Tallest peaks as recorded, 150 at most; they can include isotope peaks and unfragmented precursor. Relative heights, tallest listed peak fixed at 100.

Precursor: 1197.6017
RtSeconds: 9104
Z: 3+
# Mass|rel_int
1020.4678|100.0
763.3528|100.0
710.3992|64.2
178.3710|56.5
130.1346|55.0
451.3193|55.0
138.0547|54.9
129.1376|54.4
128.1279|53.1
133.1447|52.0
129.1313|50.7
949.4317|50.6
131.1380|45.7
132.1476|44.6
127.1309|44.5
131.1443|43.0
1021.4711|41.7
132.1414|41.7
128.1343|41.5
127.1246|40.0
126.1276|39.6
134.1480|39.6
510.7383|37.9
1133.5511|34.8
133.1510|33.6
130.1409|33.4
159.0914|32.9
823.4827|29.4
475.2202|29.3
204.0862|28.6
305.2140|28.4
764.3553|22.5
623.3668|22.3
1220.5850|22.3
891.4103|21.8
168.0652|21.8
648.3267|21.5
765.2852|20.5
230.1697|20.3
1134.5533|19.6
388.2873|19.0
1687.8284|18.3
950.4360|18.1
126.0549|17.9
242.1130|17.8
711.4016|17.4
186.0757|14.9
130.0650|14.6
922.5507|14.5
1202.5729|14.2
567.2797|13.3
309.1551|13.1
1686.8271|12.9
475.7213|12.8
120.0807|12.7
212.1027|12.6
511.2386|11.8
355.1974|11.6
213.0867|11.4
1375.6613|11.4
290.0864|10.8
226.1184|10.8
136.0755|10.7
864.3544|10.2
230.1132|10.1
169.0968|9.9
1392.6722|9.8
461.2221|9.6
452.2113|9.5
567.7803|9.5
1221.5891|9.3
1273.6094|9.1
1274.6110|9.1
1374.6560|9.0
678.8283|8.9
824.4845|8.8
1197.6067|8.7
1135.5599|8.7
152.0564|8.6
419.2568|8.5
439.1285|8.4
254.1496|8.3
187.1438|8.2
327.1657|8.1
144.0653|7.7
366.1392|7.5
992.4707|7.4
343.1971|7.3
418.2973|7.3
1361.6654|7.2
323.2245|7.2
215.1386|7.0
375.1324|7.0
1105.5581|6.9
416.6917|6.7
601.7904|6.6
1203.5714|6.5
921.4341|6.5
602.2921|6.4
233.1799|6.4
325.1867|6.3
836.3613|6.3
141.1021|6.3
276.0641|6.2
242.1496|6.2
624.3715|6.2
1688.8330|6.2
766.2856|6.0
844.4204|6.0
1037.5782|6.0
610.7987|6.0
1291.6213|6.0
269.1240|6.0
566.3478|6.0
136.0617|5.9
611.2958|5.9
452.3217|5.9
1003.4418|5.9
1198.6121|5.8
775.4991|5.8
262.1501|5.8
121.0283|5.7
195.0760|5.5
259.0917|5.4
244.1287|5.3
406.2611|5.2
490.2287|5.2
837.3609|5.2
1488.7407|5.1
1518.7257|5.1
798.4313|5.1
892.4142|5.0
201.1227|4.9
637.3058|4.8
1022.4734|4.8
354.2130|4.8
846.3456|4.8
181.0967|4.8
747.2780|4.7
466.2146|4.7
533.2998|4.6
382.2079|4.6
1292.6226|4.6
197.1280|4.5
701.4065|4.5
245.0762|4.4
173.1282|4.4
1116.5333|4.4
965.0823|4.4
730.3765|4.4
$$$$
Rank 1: [TMTpro]-NNDDWALSATLQTGLPAGTYC[Carbamidomethyl]DVISGDK[TMTpro]
Estimated confidence: very high, 99%
Theoretical neutral mass: 3589.7856 Da | Mass error: -0.6 ppm | Backbone bonds with an ion: 18 of 27 | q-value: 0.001 | Stretches of unproven order: L11-L15, P16-C21
What each peak is: b6+ (1020.4678), b4+ (763.3528), y4+ (710.3992), tag reporter (130.1346), y1+ (451.3193), tag reporter (129.1376), tag reporter (128.1279), tag reporter (133.1447), tag reporter (129.1313), b5+ (949.4317), tag reporter (131.1380), tag reporter (132.1476), tag reporter (127.1309), tag reporter (131.1443), b6+ iso1 (1021.4711), tag reporter (132.1414), tag reporter (128.1343), tag reporter (127.1246), tag reporter (126.1276), tag reporter (134.1480), b7+ (1133.5511), tag reporter (133.1510), tag reporter (130.1409), imm. W (159.0914), y5+ (823.4827), cleaved tag (305.2140), b4+ iso1 (764.3553), y3+ (623.3668), b8+ (1220.5850), b3+ (648.3267), b7+ iso1 (1134.5533), y13+ iso1 (1687.8284), b5+ iso1 (950.4360), y4+ iso1 (711.4016), y6+ (922.5507), b8-H2O+ (1202.5729), y13+ (1686.8271), internal QT-H2O (212.1027), b10-H2O+ iso1 (1375.6613), internal PAG (226.1184), imm. Y (136.0755), internal QT (230.1132), internal PA (169.0968), b10+ (1392.6722), b8+ iso1 (1221.5891), b9-H2O+ (1273.6094), b9-H2O+ iso1 (1274.6110), b10-H2O+ (1374.6560), y5+ iso1 (824.4845), prec+++ (1197.6067), b7+ iso2 (1135.5599), b1+ (419.2568), internal YC[Carbamidomethyl]D (439.1285), internal TL-CO (187.1438), internal PAGT (327.1657), a6+ (992.4707), internal TLQ (343.1971), internal TL (215.1386), internal C[Carbamidomethyl]DV (375.1324), a7+ (1105.5581), b8-H2O+ iso1 (1203.5714), a5+ (921.4341), internal TLQ-H2O (325.1867), internal PA-CO (141.1021), internal C[Carbamidomethyl]D (276.0641), internal LQ (242.1496), y3+ iso1 (624.3715), y13+ iso2 (1688.8330), y7+ (1037.5782), b9+ (1291.6213), y2+ (566.3478), y1+ iso1 (452.3217), b6-NH3+ (1003.4418), internal PAGTY (490.2287), internal LS (201.1227), b6+ iso2 (1022.4734), b2+ (533.2998), b9+ iso1 (1292.6226), internal TL-H2O (197.1280), internal LS-CO (173.1282), b7-NH3+ (1116.5333)

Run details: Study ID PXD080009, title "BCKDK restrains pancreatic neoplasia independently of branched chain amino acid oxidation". Taxon: Mus musculus. Mouse pancreas tissue from a KRAS G12D PanIN model was analysed to study the role of BCKDK and BCKDH complex loss in pancreatic neoplasia. Phosphopeptides were enriched and quantified with TMT 16-plex labelling. Sample details: material: pancreas tissue; extract: phosphopeptide enrichment (Fe-NTA). Proteins were digested with trypsin. For these measurements the instrument was Orbitrap Fusion Lumos and fragmentation was done by HCD.